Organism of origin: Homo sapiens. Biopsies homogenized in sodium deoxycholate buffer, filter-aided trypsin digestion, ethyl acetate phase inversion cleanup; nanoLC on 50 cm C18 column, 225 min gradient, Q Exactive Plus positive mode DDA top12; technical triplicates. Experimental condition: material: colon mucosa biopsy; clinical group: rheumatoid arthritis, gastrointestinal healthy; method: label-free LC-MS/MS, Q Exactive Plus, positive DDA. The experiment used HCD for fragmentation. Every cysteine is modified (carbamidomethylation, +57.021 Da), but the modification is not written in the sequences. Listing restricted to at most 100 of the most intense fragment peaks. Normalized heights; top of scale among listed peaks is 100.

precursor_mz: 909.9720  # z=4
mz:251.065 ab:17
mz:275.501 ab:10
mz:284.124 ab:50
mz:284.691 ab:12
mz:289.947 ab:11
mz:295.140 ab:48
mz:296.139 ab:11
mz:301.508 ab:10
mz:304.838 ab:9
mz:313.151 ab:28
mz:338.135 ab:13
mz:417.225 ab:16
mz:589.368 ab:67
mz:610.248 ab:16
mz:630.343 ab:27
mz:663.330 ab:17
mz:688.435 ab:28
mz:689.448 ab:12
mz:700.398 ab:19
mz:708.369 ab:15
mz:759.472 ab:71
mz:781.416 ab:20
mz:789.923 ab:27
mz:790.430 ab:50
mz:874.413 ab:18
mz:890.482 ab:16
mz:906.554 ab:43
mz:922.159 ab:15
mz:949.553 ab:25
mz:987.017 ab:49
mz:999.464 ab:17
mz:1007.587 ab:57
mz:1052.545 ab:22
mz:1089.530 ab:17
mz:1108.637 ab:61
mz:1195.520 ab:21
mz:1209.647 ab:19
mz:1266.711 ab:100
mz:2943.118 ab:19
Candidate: (carb)-QELPREKYLTWASRQEPSQGTTTFAVTSILR (confidence 90%)
Modifications: carbamylation on the N-terminus | Theoretical neutral mass: 3635.8696 Da | Precursor mass error: -2.9 ppm | Explained intensity: 50% | Cleavages seen: 7 of 30 | Protein: Immunoglobulin heavy constant alpha 1 (IGHA1, P01876) | Protein's organism: Homo sapiens | Measured neutral mass: 3635.859 Da | Residues whose order the peaks leave open: Q1-E16, P17-Q19, G20-T21, T23-F24, T27-R31
Assignments: 589.368 -> y5 | 688.435 -> y6 | 759.472 -> y7 | 1007.587 -> y9 | 1108.637 -> y10 | 1266.711 -> y12 | 789.923 -> y15^2 | 781.416 -> y15-NH3^2 | 295.140 -> PSQ-H2O internal | 313.151 -> PSQ internal | 790.430 -> y15^2 isotope